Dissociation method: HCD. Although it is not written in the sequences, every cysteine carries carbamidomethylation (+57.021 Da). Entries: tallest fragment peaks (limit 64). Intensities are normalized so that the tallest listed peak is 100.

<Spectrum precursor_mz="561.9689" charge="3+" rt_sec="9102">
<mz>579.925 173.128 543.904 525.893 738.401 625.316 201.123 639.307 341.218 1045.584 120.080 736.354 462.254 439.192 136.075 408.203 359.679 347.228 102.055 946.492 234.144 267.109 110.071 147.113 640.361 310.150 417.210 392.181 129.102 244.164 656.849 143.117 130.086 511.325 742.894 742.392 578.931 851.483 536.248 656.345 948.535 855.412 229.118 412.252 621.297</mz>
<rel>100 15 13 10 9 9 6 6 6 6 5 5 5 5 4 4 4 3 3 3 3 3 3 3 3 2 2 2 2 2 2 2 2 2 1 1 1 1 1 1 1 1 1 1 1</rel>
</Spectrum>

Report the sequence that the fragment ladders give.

The precursor ion at m/z 561.9689 carries charge 3+, so its neutral mass is 1682.885 Da.

y series (read from the C-terminus; start 19.018, water plus a proton):
y1 147.113: +128.095 = K
y2 234.144: +87.031 = S
y3 347.228: +113.084 = L/I
y4 462.254: +115.026 = D
y5 625.316: +163.062 = Y
y6 738.401: +113.085 = L/I
y7 851.483: +113.082 = L/I
y8 948.535: +97.052 = P
y9 1045.584: +97.049 = P
MH+ minus the last y ion: 638.31 = a gap that this step does not resolve

b ions in order from the N-terminus, measured from a proton (1.007):
b2 201.123: +200.116 = a gap (could be L/I + S, or T + V, in either order)
b? 639.307: +438.184 = a gap that this step does not resolve
b? 736.354: +97.047 = P
b? 946.492: +210.138 = a gap (could be L/I + P, in either order)

These singly charged ions give only part of the sequence: [200.116][438.184]PPLLYDLSK. I and L are not distinguished.

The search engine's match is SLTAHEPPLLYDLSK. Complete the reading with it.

Gap 200.116 -> SL (200.116)
Gap 438.184 -> TAHE (438.186)
Calculated mass 1682.888 Da; observed 1682.885 Da.

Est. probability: 0.99
Ion assignments: {"y1": 147.113, "y2": 234.144, "y3": 347.228, "y4": 462.254, "y5": 625.316, "y6": 738.401, "y7": 851.483, "y8": 948.535, "y9": 1045.584, "y11++": 656.345, "y13++": 742.392, "b2": 201.123, "b6": 639.307, "b7": 736.354, "b8++": 417.210, "b9": 946.492, "y1-H2O": 129.102, "y1-NH3": 130.086, "b6-H2O": 621.297, "b7-H2O++": 359.679, "b8-H2O++": 408.203, "a2": 173.128, "internal TAH": 310.150, "internal LYD": 392.181, "internal TAHE": 439.192, "imm. E": 102.055, "imm. H": 110.071, "imm. Y": 136.075, "y13++ isotope": 742.894}